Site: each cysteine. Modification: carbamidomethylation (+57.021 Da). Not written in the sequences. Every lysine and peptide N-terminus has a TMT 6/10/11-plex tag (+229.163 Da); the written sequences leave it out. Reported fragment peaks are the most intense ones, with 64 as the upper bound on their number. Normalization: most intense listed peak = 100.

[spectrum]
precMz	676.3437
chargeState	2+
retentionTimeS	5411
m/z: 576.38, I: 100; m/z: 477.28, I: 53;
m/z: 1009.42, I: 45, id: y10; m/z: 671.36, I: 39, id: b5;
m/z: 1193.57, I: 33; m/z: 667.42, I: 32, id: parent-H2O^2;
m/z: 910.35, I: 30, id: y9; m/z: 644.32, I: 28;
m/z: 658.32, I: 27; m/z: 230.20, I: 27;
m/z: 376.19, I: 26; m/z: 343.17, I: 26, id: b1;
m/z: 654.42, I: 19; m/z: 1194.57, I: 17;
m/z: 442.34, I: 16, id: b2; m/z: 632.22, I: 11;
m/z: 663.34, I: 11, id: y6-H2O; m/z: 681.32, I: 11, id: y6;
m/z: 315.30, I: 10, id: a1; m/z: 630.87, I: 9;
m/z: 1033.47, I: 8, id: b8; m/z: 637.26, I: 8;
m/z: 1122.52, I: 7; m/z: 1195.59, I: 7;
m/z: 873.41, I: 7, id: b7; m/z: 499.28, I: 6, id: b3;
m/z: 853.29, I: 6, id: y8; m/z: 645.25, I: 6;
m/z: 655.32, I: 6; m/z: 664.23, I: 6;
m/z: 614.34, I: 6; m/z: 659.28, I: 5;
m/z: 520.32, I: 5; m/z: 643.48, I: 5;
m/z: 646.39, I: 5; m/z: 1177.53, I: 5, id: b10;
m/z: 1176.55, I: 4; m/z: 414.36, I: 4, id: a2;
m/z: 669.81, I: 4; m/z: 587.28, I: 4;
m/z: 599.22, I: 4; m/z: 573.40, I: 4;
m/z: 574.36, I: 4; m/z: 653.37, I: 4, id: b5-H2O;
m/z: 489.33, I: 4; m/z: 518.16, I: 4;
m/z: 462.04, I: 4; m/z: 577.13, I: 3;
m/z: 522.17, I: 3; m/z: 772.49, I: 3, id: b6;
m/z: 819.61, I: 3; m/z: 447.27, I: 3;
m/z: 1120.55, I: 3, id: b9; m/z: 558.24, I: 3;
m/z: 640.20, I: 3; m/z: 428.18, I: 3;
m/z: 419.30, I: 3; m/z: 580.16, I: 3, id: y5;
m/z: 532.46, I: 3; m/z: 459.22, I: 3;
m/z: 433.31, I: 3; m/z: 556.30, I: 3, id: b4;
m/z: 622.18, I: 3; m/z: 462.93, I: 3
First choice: LVGGDTTCSGR
Certainty: confident
Modified residues: only the fixed ones | Formula: C51[13C]4H95N16[15N]O20S | Theoretical neutral mass: 1350.6765 Da | Intensity explained: 36% | Bond coverage: 10 of 10 | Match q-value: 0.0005 | Observed mass: 1350.673 Da

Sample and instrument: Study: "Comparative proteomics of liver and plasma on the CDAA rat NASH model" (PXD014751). The sample analysed here came from Rattus norvegicus. Conditions of this sample: strain: Han Wistar (RjHan:WI); time: 12 weeks on diet; diet: CDAA and CSAA animals mixed in one TMT plex. Digest: trypsin. Mass spectrometer: Orbitrap Fusion Lumos. Fragmentation method: CID. Fragment m/z values are accurate only to about 0.5.